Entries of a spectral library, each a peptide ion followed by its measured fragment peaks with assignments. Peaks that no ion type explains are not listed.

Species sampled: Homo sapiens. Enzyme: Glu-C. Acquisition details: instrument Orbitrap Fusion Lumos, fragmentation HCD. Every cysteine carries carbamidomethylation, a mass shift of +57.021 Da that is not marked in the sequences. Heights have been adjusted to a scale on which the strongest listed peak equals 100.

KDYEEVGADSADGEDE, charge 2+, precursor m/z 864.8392
> [102.055,10] imm(E)
> [136.076,8] imm(Y)
> [148.061,26] y1+
> [244.094,13] int(GAD)
> [244.129,17] b2+
> [245.077,33] y2-H2O+
> [263.088,100] y2+
> [274.103,10] int(ADS)
> [284.088,11] int(DGE-H2O)
> [302.099,33] int(DGE)
> [417.126,19] int(DGED)
> [431.140,9] y4-H2O+
> [449.153,10] y4+
> [536.238,11] b4+
> [546.168,11] y5-H2O+
> [564.179,14] y5+
> [635.217,14] y6+
> [665.279,31] b5+
> [722.253,8] y7+
> [736.353,19] a6+
> [746.335,12] b6-H2O+
> [764.347,68] b6+
> [821.371,17] b7+
> [892.404,22] b8+
> [1007.431,31] b9+
> [1094.463,8] b10+
> [1165.505,21] b11+
> [1280.529,29] b12+
> [1466.596,11] b14+
> [1467.593,12] b14+ isotope
Probability: 99%

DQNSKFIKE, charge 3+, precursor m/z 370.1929
> [84.045,71] imm(E-H2O)
> [84.081,100] imm(K-NH3)
> [86.097,80] imm(L/I)
> [87.056,8] imm(N)
> [88.040,64] a1+
> [101.071,6] imm(Q)
> [102.055,39] imm(E)
> [120.081,73] imm(F)
> [130.050,47] y1-H2O+
> [148.061,75] y1+
> [226.083,9] b2-H2O+
> [227.067,6] b2-NH3+
> [244.093,9] b2+
> [259.129,14] y2-NH3+
> [276.156,72] y2+
> [376.222,7] y6++
> [389.240,20] y3+
> [477.246,6] int(NSKF)
> [536.309,20] y4+
Probability: 99%